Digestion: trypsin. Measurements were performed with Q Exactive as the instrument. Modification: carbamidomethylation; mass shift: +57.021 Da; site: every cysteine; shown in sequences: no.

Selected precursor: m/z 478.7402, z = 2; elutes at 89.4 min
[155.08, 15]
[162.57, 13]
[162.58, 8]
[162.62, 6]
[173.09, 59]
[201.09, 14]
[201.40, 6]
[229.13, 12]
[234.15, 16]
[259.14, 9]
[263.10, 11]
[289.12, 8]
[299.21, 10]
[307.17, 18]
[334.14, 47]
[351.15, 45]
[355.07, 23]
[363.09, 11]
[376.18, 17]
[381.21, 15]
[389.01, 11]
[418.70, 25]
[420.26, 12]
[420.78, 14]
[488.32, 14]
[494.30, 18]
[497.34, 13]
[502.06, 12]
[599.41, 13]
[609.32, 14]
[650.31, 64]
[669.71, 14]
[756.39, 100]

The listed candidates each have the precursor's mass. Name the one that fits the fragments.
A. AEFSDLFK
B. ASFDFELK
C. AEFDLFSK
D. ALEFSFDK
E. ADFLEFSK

Option C.

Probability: 99%
Explained peaks:
a2+ 173.09
b2+ 201.09
y2+ 234.15
y3+ 381.21
y4+ 494.30
y5+ 609.32
y6+ 756.39